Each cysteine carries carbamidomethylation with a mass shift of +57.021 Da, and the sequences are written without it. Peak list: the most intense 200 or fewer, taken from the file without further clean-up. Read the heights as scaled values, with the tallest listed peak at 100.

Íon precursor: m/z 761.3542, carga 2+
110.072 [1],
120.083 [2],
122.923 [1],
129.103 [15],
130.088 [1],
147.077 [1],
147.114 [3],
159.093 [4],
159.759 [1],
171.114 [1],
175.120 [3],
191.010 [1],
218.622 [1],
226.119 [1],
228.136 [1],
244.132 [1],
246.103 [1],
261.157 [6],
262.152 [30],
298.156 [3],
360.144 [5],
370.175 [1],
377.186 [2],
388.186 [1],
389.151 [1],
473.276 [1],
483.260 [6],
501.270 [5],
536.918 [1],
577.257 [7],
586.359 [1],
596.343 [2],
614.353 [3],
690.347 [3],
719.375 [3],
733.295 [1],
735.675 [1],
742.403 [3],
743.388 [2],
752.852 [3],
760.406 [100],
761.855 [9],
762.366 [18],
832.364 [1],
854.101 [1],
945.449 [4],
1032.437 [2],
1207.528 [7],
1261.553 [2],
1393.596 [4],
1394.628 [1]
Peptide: KWECEVISNDNK [confident]
Modifications: only the fixed ones
Chemical formula: C64H100N18O23S
Calculated monoisotopic mass: 1520.6929 Da
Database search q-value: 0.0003
From protein: Na(+)-translocating NADH-quinone reductase subunit F (nqrF, A0AAW6NN92)
Residues: 131-142
Observed mass: 1520.694 Da
Residues the ladder does not order: E3-E5, S8-D10
Fragment matches:
- y1, 147.114
- y2, 261.157
- y5, 577.257
- y6, 690.347
- y10, 1207.528
- y11, 1393.596
- b5, 733.295
- b6, 832.364
- b7, 945.449
- b10, 1261.553
- y1-H2O, 129.103
- y1-NH3, 130.088
- y2-NH3, 244.132
- b2-NH3, 298.156
- parent-NH3²⁺, 752.852
- int(CEV), 389.151
- imm W, 159.093

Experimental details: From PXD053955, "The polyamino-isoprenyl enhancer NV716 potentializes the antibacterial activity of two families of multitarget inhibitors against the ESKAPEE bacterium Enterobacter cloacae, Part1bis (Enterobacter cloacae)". Sampled organism(s): Enterobacter cloacae. Sample conditions: strain: ATCC 23355; material: cell lysate; extract: streptavidin enrichment of click-labelled proteins. Digestion of the proteins employed trypsin. These spectra were measured on Q Exactive Plus. These are deconvoluted peaks, so an ion of higher charge, the precursor included, can appear at its 1+ m/z.